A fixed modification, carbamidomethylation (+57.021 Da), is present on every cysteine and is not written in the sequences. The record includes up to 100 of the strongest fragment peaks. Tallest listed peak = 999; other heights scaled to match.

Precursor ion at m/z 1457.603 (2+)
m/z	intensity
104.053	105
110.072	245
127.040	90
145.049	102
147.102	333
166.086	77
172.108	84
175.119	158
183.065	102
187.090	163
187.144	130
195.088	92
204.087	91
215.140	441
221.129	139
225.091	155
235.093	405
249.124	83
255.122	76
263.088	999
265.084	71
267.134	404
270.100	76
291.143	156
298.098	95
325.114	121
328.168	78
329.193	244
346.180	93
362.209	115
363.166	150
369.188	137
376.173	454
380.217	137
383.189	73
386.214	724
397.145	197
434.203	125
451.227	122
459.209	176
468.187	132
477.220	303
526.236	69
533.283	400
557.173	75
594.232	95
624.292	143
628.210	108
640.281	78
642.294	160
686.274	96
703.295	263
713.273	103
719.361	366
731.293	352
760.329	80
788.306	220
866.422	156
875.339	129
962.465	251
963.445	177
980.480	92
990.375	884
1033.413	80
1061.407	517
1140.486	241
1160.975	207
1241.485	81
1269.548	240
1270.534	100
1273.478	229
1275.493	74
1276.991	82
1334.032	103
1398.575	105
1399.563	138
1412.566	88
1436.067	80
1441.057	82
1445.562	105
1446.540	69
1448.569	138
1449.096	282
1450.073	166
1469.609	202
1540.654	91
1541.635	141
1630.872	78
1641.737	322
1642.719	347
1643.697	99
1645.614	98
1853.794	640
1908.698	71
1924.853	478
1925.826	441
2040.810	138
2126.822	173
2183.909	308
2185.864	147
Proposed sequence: TFNACHGSDAPDTAAEECNFWFGPGR
Reliability: very high, 99%
Formula: C125H172N36O42S2
Intensity explained: 51%
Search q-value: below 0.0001
Source protein: Nucleoside diphosphate kinase (CHLRE_12g558700v5, A8JGW5)
Organism: Chlamydomonas reinhardtii
Neutral mass: 2913.191 Da
Fragment matches: 990.375 is b9, 386.214 is y4, 1853.794 is y16, 1061.407 is b10, 1924.853 is y17, 533.283 is y5, 719.361 is y6, 731.293 is b6, 1641.737 is y14, 2183.909 is y20, 1449.096 is precursor-NH3 2+, 703.295 is a6, 110.072 is imm H, 329.193 is y3, 1140.486 is y9, 1269.548 is y10, 1273.478 is b12, 788.306 is b7, 1160.975 is y21 2+, 1469.609 is y12, 397.145 is int HGSD, 963.445 is y8-NH3, 175.119 is y1, 866.422 is y7, 363.166 is b3, 221.129 is a2, 1448.569 is precursor-H2O 2+, 369.188 is y4-NH3, 875.339 is b8, 434.203 is b4, 1445.562 is b14, 1398.575 is y11, 713.273 is b6-H2O, 298.098 is int CH, 594.232 is b5, 195.088 is int HG, 980.480 is y8, 1540.654 is y13, 249.124 is b2, 1033.413 is a10, 270.100 is int CH-CO

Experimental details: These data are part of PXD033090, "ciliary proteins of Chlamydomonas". Derived from Chlamydomonas reinhardtii. Sample conditions: strain: 21gr (CC-1690, mt+); genotype: wild type; material: cilia. Peptides were produced with trypsin as the protease. Instrument = Q Exactive HF; fragmentation = HCD.